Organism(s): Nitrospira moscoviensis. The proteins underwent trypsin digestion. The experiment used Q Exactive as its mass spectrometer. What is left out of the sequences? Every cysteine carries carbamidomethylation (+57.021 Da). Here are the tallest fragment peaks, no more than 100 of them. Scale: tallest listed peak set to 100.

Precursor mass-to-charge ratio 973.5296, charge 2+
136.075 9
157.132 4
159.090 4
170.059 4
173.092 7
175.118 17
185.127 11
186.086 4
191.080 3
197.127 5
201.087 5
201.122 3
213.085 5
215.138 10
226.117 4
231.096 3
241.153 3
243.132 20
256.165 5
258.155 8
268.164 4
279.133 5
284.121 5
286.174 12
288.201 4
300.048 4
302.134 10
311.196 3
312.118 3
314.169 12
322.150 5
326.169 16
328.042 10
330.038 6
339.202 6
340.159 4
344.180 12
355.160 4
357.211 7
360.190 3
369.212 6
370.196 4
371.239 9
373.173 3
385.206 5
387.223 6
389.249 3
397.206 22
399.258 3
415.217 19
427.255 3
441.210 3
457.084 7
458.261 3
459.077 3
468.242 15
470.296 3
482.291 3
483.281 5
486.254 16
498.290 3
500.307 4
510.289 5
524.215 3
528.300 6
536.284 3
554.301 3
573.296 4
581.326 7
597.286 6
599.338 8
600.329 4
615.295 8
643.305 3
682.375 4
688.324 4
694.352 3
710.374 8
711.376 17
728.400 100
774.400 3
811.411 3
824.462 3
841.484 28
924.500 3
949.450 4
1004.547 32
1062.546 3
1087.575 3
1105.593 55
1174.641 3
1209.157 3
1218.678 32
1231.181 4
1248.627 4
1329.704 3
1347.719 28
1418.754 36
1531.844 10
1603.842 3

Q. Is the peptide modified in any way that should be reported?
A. Modifications to report: none.

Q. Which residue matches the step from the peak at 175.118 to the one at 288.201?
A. The residue matching the gap of 113.083 is leucine or isoleucine (L/I), residue mass 113.084.

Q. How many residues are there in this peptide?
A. Residue count: 17.

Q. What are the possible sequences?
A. IETALAEITYIPQNTIR (confidence 99%)

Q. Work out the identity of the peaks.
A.
| m/z | ion |
|---|---|
| 136.075 | imm(Y) |
| 157.132 | int(AL-CO) |
| 173.092 | int(TA) |
| 175.118 | y1+ |
| 185.127 | int(AL) |
| 201.087 | int(AE) |
| 213.085 | int(ET-H2O) |
| 215.138 | a2+ |
| 226.117 | int(PQ) |
| 231.096 | int(ET) |
| 243.132 | b2+ |
| 256.165 | int(ALA) |
| 268.164 | int(TAL-H2O) |
| 284.121 | int(ETA-H2O) |
| 286.174 | int(TAL) |
| 288.201 | y2+ |
| 302.134 | int(ETA) |
| 314.169 | int(LAE) |
| 326.169 | b3-H2O+ |
| 339.202 | int(IPQ) |
| 340.159 | int(PQN) |
| 344.180 | b3+ |
| 357.211 | int(TALA) |
| 371.239 | y3-H2O+ |
| 385.206 | int(ALAE) |
| 387.223 | a4+ |
| 389.249 | y3+ |
| 397.206 | b4-H2O+ |
| 415.217 | b4+ |
| 427.255 | int(LAEI) |
| 441.210 | int(PQNT) |
| 500.307 | a5+ |
| 510.289 | b5-H2O+ |
| 528.300 | b5+ |
| 581.326 | b6-H2O+ |
| 599.338 | b6+ |
| 710.374 | b7-H2O+ |
| 711.376 | y6-NH3+ |
| 728.400 | y6+ |
| 824.462 | y7-NH3+ |
| 841.484 | y7+ |
| 924.500 | b9-H2O+ |
| 1004.547 | y8+ |
| 1329.704 | y11-H2O+ |
| 1347.719 | y11+ |
| 1418.754 | y12+ |
| 1531.844 | y13+ |

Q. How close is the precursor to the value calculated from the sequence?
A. The theoretical m/z is 973.5333, which gives an error of -3.8 ppm.

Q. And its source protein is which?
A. Probable transcriptional regulatory protein NITMOv2_0348 (NITMOv2_0348, A0A0K2G732), residues 191 to 207.

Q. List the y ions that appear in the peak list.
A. y1, y2, y3, y6, y7, y8, y11, y12 and y13.